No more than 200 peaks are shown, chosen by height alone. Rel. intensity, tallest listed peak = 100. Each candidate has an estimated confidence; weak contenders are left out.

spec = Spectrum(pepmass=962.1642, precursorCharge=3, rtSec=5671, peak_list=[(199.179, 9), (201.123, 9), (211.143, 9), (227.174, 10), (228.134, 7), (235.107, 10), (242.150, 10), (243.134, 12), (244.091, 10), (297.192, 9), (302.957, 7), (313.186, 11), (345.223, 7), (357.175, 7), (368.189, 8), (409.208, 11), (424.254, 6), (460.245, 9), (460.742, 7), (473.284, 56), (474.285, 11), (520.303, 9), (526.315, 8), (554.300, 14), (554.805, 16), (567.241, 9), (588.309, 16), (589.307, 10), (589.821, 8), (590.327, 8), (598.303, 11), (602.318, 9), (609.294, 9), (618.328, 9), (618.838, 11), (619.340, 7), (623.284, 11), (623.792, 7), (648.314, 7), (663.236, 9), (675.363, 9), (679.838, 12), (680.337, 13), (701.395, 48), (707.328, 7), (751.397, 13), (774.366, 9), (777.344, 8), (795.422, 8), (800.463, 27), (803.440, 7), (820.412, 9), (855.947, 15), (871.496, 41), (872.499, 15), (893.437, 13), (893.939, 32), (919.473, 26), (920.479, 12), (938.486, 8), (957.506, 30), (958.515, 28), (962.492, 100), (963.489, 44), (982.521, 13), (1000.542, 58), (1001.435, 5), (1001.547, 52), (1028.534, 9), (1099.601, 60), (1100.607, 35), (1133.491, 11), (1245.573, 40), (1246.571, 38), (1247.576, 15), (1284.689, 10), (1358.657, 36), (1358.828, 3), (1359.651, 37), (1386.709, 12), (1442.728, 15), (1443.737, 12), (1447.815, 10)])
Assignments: y3 345.22 | y4 473.28 | y5 588.31 | y6 701.40 | y7 800.46 | y8 871.50 | y9 1000.54 | y10 1099.60 | y12 1284.69 | b10 1245.57 | b10++ 623.28 | b11 1358.66 | b11++ 679.84 | b15++ 893.44 | y9-H2O 982.52 | precursor++ 1442.73 | internal LL-CO 199.18 | internal LL 227.17 | internal LE 243.13 | internal EN 244.09 | internal LEN 357.18 | y4 iso1 474.29 | y5 iso1 589.31 | b11++ iso1 680.34 | y8 iso1 872.50 | y9 iso1 1001.55 | y10 iso1 1100.61 | b10 iso1 1246.57 | b10 iso2 1247.58 | b11 iso1 1359.65
Likeliest peptide: YD(+57.02)LDRPDEALLLENAVEAVLDQGLR
Probability: 0.10
Lower-ranked matches: (+57.02)-YDLDRPDEALLLENAVEAVLDQGLR (0.10); YDLDRPDE(+57.02)ALLLENAVEAVLDQGLR (0.05); YDLDRPD(+57.02)EALLLENAVEAVLDQGLR (0.05)
The fragments leave the site open.
Observed mass: 2883.471 Da

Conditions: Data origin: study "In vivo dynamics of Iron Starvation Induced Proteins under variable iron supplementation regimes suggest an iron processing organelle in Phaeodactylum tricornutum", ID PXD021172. The sample derives from Phaeodactylum tricornutum. The sample: material: cells. Cleaved with trypsin. Tandem mass spectra were obtained on Q Exactive Plus.